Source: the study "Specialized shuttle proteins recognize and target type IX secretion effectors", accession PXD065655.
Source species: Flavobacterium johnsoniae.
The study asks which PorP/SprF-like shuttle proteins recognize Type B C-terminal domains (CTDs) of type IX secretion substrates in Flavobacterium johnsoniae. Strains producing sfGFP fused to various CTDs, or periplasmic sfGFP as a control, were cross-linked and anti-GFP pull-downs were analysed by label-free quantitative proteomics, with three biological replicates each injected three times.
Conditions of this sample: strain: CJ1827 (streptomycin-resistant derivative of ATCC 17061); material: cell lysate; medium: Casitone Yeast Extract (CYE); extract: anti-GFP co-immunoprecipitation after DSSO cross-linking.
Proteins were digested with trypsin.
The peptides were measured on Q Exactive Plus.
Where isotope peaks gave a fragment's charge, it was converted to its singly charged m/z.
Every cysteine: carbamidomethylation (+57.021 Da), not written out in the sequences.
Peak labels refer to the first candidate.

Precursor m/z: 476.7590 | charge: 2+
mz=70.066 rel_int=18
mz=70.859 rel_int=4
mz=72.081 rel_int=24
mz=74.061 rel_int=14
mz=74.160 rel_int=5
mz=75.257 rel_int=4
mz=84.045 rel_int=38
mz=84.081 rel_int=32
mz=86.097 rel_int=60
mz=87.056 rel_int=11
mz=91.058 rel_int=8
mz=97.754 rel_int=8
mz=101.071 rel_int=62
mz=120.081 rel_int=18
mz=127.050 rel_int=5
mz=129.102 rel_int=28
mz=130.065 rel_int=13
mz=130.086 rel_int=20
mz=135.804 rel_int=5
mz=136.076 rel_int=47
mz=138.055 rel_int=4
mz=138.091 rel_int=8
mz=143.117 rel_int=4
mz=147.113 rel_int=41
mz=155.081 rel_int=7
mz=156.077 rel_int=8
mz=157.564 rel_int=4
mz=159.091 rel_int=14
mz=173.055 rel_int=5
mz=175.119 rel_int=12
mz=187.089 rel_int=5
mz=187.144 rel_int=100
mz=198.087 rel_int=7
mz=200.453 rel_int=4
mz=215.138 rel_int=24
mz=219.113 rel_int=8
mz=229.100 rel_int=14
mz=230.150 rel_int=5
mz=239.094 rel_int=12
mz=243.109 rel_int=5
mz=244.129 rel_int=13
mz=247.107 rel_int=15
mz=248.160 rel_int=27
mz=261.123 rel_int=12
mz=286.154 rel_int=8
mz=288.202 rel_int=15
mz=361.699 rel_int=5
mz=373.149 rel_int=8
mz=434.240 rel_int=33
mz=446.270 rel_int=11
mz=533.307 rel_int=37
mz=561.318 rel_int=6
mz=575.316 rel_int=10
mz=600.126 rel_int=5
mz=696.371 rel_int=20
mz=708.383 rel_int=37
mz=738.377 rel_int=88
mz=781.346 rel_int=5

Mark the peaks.
y1 (175.12), y2 (288.20), y4 (446.27), y5 (575.32), y6 (738.38), b2 (215.14), a1 (74.06), a2 (187.14), immonium E-H2O (84.05), immonium L/I (86.10), immonium Y (136.08)

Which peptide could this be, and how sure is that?
TLYETGIR, 95%

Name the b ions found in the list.
b2.

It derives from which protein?
RagB/SusD domain protein (Fjoh_2044, A5FI96), residues 381 to 388.

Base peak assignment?
m/z 187.144 represents a2, namely the first 2 residues (TL), charge 1+, minus CO.

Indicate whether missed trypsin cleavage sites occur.
Missed cleavages: none.